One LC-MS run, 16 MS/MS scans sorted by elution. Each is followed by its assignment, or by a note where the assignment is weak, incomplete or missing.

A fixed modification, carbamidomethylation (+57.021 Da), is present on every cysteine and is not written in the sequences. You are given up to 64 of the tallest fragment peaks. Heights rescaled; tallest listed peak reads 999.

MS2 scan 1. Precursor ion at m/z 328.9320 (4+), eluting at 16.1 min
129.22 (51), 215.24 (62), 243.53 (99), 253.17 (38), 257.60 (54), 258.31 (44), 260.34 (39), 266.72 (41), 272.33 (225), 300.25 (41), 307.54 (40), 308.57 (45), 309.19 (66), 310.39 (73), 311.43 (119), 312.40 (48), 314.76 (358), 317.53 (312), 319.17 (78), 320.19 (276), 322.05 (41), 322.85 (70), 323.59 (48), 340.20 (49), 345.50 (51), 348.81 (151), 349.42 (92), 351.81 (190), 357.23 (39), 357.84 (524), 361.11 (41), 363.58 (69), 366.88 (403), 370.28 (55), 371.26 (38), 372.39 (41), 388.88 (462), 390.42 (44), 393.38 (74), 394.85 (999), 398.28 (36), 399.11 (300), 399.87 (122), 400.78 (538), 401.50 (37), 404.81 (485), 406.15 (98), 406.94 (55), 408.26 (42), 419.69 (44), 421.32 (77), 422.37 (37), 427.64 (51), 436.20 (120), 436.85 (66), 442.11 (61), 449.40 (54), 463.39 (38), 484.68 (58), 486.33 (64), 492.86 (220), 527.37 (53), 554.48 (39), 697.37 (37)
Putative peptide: EQEDPPTKKLK
Confidence in the match: 0.60
Measured neutral mass: 1311.699 Da
Annotated peaks:
* 260.34 = y2
* 348.81 = b6^2+ or y6-18^2+
* 357.84 = y6^2+
* 399.11 = b7^2+
* 406.15 = y7^2+

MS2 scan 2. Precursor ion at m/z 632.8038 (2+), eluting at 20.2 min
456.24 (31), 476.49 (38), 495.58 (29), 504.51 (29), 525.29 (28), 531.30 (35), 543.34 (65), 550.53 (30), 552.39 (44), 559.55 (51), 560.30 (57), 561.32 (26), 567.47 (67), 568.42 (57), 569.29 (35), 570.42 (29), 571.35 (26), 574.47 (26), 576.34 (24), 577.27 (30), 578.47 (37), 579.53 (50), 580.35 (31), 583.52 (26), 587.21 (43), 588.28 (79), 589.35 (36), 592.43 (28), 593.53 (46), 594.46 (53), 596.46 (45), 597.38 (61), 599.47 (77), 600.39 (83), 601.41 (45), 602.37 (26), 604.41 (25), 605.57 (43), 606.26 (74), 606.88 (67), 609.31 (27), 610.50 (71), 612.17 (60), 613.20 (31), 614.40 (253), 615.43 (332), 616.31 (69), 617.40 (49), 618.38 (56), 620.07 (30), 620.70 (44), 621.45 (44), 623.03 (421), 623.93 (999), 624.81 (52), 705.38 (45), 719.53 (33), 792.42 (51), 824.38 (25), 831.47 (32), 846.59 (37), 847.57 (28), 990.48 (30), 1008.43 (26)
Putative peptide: QQTDSSSGDIVK
Confidence in the match: 0.60
Measured neutral mass: 1263.593 Da
Annotated peaks:
* 531.30 = y5
* 560.30 = b5
* 561.32 = b5 isotope
* 600.39 = y6-18
* 618.38 = y6
* 623.93 = precursor-18^2+
* 705.38 = y7
* 792.42 = y8
* 990.48 = y10-18
* 1008.43 = y10

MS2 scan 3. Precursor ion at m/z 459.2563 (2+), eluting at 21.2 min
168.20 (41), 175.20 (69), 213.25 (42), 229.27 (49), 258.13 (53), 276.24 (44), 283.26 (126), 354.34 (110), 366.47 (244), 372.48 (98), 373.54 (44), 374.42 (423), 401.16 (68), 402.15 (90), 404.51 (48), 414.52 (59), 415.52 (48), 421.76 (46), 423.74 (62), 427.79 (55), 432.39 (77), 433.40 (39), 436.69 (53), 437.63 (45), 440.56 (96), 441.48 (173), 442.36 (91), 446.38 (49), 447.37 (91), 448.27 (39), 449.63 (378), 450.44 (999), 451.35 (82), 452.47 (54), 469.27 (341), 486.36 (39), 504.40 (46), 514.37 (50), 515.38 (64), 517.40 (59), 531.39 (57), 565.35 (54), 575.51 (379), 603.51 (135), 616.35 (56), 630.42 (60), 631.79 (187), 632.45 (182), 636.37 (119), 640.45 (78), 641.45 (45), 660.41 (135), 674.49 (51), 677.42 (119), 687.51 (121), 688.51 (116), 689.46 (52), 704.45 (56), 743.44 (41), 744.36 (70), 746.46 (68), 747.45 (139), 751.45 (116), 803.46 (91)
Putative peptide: unknown
Measured neutral mass: 916.498 Da

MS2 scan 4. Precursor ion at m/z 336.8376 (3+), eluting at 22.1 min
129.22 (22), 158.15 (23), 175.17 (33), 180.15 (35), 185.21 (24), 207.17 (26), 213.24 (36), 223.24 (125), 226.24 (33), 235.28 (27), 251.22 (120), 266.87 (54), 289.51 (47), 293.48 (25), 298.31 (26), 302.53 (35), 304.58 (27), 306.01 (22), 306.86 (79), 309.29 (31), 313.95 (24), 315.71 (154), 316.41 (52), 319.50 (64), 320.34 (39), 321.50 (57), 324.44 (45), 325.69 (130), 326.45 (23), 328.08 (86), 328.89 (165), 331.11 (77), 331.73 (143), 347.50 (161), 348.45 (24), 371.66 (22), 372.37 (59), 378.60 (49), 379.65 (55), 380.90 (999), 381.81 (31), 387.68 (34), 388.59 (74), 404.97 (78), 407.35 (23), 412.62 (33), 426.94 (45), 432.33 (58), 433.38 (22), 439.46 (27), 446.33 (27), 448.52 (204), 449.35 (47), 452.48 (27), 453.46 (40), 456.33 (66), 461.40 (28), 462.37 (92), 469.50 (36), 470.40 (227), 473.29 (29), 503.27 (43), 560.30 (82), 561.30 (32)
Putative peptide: unknown
Measured neutral mass: 1007.491 Da

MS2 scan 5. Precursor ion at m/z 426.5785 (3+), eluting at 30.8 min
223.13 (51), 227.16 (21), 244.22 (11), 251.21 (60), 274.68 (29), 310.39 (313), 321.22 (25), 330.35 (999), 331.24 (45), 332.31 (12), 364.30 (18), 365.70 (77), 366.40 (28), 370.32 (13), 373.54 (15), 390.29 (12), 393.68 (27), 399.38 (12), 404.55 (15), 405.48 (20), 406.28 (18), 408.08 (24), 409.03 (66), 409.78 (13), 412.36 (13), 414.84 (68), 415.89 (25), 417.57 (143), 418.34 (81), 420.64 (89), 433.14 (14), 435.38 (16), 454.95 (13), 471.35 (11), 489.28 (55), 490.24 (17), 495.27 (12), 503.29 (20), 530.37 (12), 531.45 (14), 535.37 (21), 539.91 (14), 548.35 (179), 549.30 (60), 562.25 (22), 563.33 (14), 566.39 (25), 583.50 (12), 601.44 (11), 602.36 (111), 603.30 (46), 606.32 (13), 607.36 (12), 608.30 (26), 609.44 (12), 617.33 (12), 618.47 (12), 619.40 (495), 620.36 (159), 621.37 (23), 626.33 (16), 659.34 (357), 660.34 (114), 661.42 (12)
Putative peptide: HVVVLAPESQAK
Confidence in the match: 0.90
Measured neutral mass: 1276.714 Da
Annotated peaks:
* 310.39 = b6^2+
* 330.35 = y6^2+
* 365.70 = y7^2+
* 420.64 = precursor-18^3+
* 548.35 = b5
* 549.30 = b5 isotope
* 562.25 = y5
* 566.39 = b11^2+
* 619.40 = b6
* 620.36 = b6 isotope
* 659.34 = y6
* 660.34 = y6 isotope

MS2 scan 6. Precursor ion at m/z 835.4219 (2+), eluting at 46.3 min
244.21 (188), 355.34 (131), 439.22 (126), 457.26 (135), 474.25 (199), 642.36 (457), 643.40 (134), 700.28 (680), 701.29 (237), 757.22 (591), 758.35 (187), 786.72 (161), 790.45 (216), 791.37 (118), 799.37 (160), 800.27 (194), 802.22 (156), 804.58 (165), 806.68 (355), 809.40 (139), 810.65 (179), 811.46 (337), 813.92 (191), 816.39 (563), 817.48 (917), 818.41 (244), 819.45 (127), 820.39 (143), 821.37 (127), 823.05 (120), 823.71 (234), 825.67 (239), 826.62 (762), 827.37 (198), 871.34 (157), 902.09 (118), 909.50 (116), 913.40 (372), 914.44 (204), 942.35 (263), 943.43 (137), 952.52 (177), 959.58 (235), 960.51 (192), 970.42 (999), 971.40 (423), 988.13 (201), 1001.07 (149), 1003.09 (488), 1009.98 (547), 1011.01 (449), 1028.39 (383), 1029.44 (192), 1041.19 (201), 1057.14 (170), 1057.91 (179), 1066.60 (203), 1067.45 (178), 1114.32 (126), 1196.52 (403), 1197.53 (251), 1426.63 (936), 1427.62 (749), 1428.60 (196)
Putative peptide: unknown
Measured neutral mass: 1668.829 Da

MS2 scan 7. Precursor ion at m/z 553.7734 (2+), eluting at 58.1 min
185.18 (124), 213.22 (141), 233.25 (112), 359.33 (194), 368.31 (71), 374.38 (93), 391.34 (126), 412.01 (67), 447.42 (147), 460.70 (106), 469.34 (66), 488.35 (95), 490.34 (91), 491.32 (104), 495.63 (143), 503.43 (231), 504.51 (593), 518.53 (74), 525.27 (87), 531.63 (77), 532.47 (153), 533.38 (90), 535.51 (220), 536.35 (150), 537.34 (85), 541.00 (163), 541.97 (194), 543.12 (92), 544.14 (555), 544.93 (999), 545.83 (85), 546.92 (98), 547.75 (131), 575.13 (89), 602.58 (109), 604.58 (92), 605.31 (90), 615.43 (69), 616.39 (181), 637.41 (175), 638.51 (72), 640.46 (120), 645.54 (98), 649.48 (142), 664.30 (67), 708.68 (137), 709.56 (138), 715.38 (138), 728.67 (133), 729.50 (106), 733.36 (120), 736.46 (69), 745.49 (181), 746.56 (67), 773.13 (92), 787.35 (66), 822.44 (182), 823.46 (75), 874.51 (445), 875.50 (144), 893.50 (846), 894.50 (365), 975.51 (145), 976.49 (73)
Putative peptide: MTEELENLK
Confidence in the match: 0.90
Measured neutral mass: 1105.532 Da
Annotated peaks:
* 233.25 = b2
* 374.38 = y3
* 488.35 = y8^2+
* 491.32 = b4
* 503.43 = y4
* 544.93 = precursor-18^2+
* 616.39 = y5
* 715.38 = b6-18
* 733.36 = b6
* 745.49 = y6
* 746.56 = y6 isotope
* 874.51 = y7
* 875.50 = y7 isotope
* 975.51 = y8
* 976.49 = y8 isotope

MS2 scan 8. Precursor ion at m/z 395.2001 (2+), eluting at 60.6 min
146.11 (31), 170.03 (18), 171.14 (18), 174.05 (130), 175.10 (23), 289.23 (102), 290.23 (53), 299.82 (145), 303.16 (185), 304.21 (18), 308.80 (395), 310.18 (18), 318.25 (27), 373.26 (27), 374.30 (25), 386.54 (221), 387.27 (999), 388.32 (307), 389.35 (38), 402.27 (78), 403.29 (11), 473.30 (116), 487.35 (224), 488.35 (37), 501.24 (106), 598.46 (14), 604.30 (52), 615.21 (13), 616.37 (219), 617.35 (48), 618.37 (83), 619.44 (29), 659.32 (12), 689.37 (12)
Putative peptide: unknown
Measured neutral mass: 788.386 Da

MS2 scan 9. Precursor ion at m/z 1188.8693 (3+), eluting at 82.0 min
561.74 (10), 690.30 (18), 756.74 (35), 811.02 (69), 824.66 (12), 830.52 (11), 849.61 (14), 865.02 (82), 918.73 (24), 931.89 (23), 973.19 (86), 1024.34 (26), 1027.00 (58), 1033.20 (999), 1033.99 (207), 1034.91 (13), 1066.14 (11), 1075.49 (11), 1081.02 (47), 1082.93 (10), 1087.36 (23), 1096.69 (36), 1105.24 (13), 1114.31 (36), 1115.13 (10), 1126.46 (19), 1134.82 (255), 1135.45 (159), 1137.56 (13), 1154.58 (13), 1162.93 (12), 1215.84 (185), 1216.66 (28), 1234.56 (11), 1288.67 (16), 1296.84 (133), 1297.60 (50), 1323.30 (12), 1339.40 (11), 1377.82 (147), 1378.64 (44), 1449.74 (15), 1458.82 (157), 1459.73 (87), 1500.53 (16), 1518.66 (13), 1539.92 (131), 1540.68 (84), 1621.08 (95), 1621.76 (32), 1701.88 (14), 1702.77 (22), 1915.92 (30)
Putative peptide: not identified
Measured neutral mass: 3563.586 Da

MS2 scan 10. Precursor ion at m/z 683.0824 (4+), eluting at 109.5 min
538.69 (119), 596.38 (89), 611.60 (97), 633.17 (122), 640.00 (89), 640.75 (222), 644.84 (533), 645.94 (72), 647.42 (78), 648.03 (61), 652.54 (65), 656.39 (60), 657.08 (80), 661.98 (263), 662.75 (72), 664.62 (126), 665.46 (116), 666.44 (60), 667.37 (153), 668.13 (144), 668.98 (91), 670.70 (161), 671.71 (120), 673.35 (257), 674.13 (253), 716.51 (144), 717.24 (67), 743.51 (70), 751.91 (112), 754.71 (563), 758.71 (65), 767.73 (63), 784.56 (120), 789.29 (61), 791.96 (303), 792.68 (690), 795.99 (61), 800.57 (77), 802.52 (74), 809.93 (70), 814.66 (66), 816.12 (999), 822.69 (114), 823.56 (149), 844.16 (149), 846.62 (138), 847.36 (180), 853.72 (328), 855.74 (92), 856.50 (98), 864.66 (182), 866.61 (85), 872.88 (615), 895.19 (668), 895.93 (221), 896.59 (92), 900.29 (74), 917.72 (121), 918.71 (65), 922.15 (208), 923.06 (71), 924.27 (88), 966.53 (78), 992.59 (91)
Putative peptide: unassigned
Measured neutral mass: 2728.300 Da

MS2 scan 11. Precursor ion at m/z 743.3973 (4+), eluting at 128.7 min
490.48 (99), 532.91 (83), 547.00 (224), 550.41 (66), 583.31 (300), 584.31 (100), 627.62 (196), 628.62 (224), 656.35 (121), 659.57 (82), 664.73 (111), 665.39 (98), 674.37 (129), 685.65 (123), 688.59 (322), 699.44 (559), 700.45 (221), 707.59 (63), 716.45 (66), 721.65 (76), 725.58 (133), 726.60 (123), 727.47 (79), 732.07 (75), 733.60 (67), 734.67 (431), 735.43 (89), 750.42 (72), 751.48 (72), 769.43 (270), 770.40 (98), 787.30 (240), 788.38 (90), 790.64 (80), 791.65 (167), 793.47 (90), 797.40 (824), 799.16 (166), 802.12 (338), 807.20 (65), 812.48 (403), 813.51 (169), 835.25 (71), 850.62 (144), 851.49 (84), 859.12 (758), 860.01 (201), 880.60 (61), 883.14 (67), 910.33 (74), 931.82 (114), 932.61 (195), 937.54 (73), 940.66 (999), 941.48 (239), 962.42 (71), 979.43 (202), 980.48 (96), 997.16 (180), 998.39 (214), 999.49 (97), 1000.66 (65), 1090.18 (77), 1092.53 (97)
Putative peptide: no peptide assigned
Measured neutral mass: 2969.560 Da

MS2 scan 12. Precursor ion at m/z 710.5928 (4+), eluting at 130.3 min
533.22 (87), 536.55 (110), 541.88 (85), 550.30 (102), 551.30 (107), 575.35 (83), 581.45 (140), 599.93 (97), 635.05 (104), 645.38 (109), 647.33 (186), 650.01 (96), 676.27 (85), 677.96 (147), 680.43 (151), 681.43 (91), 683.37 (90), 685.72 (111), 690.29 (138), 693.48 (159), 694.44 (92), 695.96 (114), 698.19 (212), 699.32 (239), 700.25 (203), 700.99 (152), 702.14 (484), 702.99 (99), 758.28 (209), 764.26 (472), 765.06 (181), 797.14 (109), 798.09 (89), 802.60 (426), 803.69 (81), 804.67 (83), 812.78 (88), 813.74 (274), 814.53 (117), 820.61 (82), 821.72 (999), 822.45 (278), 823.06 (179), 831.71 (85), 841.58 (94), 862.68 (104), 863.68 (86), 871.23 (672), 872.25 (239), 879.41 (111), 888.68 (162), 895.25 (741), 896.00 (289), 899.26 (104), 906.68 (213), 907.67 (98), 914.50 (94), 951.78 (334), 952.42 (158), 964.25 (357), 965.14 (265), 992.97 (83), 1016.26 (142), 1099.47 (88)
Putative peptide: FGCSVFSQDAVNQTEEVLKEIHSSK
Confidence in the match: 0.98
Measured neutral mass: 2838.342 Da
Annotated peaks:
* 533.22 = b5-18
* 551.30 = b5
* 698.19 = b6
* 764.26 = y13^2+
* 821.72 = y14^2+
* 871.23 = y15^2+
* 906.68 = y16^2+
* 964.25 = y17^2+
* 1099.47 = b10

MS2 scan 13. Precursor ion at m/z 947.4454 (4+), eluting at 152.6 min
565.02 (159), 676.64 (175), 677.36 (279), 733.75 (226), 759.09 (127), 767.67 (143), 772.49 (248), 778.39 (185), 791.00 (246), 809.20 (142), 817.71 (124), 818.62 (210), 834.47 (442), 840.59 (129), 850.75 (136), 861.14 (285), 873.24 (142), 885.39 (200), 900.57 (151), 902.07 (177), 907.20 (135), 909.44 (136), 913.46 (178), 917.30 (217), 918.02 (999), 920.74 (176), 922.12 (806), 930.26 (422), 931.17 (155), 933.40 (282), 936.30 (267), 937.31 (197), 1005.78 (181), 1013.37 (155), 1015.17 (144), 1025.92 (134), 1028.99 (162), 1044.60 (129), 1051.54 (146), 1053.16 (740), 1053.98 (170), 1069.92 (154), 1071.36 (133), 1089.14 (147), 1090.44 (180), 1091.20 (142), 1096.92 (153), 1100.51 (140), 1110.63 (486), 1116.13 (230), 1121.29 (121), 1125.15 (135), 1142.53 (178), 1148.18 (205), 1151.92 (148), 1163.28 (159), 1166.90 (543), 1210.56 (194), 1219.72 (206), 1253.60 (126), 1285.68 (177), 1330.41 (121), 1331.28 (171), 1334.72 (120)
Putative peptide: unknown
Measured neutral mass: 3785.752 Da

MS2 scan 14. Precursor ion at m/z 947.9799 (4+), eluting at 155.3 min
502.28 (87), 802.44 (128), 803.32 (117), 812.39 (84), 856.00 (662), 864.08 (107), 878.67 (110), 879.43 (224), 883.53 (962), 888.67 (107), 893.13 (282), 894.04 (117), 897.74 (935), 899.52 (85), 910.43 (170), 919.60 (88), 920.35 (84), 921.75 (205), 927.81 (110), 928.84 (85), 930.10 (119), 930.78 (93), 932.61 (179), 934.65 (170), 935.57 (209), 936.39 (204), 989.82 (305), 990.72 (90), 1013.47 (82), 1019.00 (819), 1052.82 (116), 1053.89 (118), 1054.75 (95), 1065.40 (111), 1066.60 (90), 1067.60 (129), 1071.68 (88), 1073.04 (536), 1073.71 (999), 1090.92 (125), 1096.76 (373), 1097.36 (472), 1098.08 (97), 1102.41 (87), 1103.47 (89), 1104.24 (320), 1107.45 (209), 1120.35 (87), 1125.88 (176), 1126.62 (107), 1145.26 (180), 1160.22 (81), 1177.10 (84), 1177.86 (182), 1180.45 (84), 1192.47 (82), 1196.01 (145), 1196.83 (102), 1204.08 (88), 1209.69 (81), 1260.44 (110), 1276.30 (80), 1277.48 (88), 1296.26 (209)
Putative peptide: not identified
Measured neutral mass: 3787.890 Da

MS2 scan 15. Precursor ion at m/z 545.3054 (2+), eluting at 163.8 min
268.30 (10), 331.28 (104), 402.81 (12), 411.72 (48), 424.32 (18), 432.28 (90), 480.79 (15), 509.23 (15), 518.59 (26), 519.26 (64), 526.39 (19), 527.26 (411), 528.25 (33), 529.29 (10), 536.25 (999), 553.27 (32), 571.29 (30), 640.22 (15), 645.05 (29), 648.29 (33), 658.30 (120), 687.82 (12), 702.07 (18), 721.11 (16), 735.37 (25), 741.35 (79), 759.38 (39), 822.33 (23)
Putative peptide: no peptide assigned
Measured neutral mass: 1088.596 Da

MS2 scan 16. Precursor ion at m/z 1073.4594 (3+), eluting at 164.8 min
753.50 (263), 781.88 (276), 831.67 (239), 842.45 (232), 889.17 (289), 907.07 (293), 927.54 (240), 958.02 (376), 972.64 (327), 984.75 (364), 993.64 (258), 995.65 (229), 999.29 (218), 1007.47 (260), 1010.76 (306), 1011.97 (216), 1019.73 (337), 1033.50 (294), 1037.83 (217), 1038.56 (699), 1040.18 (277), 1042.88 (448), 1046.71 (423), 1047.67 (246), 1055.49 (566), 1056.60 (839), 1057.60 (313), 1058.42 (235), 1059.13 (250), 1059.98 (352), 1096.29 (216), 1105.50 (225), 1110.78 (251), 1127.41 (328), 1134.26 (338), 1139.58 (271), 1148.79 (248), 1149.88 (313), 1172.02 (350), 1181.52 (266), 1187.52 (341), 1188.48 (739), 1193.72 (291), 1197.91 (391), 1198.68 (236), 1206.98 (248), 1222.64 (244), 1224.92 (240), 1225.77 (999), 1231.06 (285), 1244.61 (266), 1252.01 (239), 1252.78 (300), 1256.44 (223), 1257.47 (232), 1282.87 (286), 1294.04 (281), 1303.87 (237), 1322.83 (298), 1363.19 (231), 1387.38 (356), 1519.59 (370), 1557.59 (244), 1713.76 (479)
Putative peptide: unknown
Measured neutral mass: 3217.356 Da

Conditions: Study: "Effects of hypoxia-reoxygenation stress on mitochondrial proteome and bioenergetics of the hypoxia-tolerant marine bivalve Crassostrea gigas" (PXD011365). The sample material stems from Magallana gigas. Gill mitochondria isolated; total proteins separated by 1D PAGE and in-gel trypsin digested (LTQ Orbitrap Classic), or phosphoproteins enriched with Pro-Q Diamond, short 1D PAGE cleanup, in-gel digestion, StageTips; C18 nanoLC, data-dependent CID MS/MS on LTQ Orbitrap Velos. Recorded for this sample: material: gill mitochondria; extract: phosphoprotein-enriched mitochondrial proteins. The proteins underwent trypsin digestion. These are CID spectra. Fragment masses are of low resolution, good to about 0.5 m/z.